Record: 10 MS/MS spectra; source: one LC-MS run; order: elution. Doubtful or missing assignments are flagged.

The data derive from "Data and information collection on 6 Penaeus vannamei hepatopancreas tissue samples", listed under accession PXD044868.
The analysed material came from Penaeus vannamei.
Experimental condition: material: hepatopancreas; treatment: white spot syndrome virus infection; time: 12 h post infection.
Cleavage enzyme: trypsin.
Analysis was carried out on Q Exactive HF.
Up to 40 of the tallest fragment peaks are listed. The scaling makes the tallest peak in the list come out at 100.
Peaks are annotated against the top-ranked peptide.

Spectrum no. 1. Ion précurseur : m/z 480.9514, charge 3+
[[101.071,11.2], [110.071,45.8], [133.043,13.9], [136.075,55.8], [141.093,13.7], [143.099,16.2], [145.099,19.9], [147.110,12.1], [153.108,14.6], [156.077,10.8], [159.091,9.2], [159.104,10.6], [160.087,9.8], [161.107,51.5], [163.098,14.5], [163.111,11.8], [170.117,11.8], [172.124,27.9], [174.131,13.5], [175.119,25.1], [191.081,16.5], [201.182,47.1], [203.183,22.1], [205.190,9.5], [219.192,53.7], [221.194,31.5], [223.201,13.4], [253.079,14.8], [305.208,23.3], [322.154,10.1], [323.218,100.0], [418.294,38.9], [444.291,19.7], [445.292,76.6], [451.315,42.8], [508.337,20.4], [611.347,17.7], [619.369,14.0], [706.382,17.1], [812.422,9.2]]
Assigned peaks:
- y1, 451.315
- b1, 418.294
- y2, 508.337
- b3, 706.382
- y3-NH3, 619.369
- immonium C(cam), 133.043
- immonium Q, 101.071
Leading candidate: [iTRAQ8plex]-IC[Carbamidomethyl]QVQGK[iTRAQ8plex] (high, 90%)

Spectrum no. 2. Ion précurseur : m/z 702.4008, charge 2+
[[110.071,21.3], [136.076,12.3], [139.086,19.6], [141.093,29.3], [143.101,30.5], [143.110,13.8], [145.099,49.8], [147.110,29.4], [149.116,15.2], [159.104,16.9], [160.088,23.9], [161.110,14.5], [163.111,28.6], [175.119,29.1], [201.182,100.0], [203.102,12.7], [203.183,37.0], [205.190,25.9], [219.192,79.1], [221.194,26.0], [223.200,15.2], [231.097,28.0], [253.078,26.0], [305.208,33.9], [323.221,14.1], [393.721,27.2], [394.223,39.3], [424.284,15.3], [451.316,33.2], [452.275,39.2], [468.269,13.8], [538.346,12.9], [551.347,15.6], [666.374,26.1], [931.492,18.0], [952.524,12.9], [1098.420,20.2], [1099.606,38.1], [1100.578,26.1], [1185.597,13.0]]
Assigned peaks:
- b1, 452.275
- y1, 451.316
- b3, 666.374
- b2, 551.347
- a1, 424.284
- y6, 952.524
- y2, 538.346
Leading candidate: [iTRAQ8plex]-FVDEASK[iTRAQ8plex] (high, 90%)

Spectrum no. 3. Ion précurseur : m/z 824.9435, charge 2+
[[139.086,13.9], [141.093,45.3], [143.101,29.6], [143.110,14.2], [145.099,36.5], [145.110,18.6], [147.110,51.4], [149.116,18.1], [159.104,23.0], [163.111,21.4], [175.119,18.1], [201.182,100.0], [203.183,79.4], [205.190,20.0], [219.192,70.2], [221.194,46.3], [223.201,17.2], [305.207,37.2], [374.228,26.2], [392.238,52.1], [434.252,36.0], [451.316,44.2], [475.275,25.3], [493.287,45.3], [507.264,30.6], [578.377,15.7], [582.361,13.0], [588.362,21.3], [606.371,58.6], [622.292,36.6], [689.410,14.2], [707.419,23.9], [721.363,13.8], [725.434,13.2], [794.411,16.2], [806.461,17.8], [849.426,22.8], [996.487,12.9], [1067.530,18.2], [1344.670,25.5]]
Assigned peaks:
- y1, 451.316
- b1, 434.252
- b5, 849.426
- b7, 1067.530
- b4, 721.363
- y2, 582.361
- b6, 996.487
Leading candidate: [iTRAQ8plex]-EGTEQFAMK[iTRAQ8plex] (high, 90%)

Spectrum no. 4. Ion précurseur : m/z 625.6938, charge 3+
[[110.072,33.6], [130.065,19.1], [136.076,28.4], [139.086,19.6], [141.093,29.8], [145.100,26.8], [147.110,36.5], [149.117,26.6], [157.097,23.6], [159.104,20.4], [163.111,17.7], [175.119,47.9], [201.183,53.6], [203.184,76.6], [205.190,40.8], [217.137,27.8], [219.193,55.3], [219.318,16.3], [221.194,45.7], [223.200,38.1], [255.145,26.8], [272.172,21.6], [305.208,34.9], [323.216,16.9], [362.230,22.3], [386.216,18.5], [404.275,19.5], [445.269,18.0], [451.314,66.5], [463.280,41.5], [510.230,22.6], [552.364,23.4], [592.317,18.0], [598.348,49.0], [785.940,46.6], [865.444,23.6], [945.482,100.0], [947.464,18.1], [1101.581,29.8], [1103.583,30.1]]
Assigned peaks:
- y1, 175.119
- b8-NH3^2+, 785.940
- immonium Y, 136.076
Leading candidate: [iTRAQ8plex]-TK[iTRAQ8plex]YETELNLR (low, 60%) or [iTRAQ8plex]-LGHFVRWLGSSRR (very low, 5%)
The fragments do not clearly separate these candidates.

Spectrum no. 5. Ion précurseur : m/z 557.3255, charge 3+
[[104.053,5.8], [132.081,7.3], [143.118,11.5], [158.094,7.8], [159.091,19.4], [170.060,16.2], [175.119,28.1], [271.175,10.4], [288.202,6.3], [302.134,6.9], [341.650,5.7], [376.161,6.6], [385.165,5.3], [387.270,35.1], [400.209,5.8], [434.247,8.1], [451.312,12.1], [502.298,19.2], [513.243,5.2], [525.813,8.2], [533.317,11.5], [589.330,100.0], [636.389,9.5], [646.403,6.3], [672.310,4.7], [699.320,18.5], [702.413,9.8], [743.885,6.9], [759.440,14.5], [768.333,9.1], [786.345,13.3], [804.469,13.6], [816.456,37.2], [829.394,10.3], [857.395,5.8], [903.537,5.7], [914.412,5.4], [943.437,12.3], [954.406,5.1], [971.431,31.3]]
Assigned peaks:
- b5, 804.469
- y1, 451.312
- b2, 533.317
- y3, 636.389
- b1, 434.247
- b3, 646.403
- immonium M, 104.053
- b6, 903.537
Leading candidate: [iTRAQ8plex]-EVITGVMGQK[iTRAQ8plex] (high, 90%)

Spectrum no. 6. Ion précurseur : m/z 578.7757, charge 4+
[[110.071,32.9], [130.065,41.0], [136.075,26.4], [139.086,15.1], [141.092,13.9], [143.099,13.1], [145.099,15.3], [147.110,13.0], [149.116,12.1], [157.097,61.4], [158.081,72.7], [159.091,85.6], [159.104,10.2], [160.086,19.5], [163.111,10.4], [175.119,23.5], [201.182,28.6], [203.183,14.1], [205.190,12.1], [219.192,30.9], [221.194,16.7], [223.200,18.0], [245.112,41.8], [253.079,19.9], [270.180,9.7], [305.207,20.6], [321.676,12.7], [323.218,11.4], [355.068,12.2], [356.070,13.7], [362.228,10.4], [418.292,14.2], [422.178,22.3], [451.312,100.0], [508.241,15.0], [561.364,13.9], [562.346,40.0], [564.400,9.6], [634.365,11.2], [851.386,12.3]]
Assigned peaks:
- y1, 451.312
- immonium W, 159.091
- y2-H2O, 562.346
- immonium H, 110.071
- b6^2+, 508.241
- b1, 362.228
Leading candidate: [iTRAQ8plex]-GHTWDNWDDDWEK[iTRAQ8plex] (high, 90%)

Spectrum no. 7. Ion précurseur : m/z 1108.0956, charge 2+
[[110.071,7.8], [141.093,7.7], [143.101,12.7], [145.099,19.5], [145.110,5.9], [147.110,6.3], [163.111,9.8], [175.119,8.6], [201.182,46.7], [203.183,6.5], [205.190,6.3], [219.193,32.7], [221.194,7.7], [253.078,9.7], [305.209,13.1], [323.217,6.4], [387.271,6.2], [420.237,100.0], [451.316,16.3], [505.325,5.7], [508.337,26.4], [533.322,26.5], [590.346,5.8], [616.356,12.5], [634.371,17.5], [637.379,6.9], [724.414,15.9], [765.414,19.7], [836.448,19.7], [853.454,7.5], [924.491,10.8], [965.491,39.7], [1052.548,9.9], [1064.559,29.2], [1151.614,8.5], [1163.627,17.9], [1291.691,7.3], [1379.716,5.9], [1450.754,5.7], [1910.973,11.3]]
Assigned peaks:
- b1, 420.237
- b6, 965.491
- b7, 1064.559
- b2, 533.322
- y2, 508.337
- b5, 836.448
- b4, 765.414
- b8, 1163.627
- b3, 634.371
- y1, 451.316
- y4, 724.414
- b3-H2O, 616.356
- y6, 924.491
- y7, 1052.548
- y8, 1151.614
- y5, 853.454
- b9, 1291.691
- y3, 637.379
- y10, 1379.716
- a2, 505.325
- y11, 1450.754
Leading candidate: [iTRAQ8plex]-DITMAEVVQAESEGK[iTRAQ8plex] (very high, 99%)

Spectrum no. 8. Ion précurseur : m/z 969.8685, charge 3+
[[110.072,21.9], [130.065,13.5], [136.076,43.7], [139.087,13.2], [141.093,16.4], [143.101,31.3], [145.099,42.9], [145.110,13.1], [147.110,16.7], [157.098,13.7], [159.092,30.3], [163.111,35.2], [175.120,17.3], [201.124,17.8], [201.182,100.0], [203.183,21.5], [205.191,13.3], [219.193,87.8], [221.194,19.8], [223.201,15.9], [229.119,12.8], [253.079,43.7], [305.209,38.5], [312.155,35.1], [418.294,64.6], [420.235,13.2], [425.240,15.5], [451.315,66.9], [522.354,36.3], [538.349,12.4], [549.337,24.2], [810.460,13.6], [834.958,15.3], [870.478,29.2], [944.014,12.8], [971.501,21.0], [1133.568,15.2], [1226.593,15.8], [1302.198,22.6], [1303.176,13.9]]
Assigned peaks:
- y1, 451.315
- b1, 418.294
- tag ion, 305.209
- y2, 522.354
- b2, 549.337
- b8, 1226.593
- b4, 810.460
Leading candidate: [iTRAQ8plex]-LMFNVSDDIK[iTRAQ8plex]QEIEDAK[iTRAQ8plex] (high, 90%)

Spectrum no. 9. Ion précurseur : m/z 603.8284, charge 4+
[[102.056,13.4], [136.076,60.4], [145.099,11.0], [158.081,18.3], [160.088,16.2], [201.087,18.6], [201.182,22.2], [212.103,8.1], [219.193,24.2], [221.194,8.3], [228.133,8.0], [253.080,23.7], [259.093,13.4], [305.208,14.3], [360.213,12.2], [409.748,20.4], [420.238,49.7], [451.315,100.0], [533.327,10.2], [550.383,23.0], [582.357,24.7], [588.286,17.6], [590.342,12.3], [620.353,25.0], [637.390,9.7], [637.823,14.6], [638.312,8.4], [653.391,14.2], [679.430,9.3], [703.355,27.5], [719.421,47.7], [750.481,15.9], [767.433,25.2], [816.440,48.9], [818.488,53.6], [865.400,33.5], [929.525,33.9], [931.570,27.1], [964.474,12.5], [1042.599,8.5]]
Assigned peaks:
- y1, 451.315
- b1, 420.238
- b5, 865.400
- y2, 550.383
- immonium E, 102.056
- b6, 964.474
- b3, 590.342
- b2, 533.327
- y3, 679.430
Leading candidate: [iTRAQ8plex]-DLGC[Carbamidomethyl]DVQTVAEAVAEVK[iTRAQ8plex] (very high, 99%)
Probably mixed in: [iTRAQ8plex]-DSIVVIINAMK[iTRAQ8plex], charge 3, m/z 604.37; its peaks: y2 582.357, b3 620.353, y3 653.391, b4 719.421, y4 767.433, b5 818.488, b6 931.570

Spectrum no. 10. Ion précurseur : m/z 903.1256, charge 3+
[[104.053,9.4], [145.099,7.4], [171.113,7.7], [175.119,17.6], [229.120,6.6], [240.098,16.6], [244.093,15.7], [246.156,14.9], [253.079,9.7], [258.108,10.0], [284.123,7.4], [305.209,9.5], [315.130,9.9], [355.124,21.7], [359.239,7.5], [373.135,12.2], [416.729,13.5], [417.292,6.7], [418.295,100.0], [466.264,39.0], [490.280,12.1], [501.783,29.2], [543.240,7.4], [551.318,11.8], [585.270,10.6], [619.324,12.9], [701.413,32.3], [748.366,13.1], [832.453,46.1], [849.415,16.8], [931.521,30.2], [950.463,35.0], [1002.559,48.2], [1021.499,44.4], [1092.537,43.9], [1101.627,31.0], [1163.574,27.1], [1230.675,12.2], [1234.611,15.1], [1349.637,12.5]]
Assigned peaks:
- b1, 418.295
- b7, 1002.559
- b5, 832.453
- y9, 1021.499
- y10, 1092.537
- y8, 950.463
- b4, 701.413
- b8, 1101.627
- b6, 931.521
- y11, 1163.574
- int. EQD-H2O, 355.124
- y1, 175.119
- y7, 849.415
- int. EQ-H2O, 240.098
- int. QD, 244.093
- y12, 1234.611
- y2, 246.156
- y6, 748.366
- y5, 619.324
- y13, 1349.637
- int. EQD, 373.135
- b9, 1230.675
- y4, 490.280
- int. PADMVA, 585.270
- int. EQ, 258.108
- int. QDA, 315.130
- immonium M, 104.053
- int. VA, 171.113
- y3, 359.239
- int. PAD, 284.123
- int. VE, 229.120
Leading candidate: [iTRAQ8plex]-LPADMVAVEQDAAAATTEEMIAR (very high, 99%)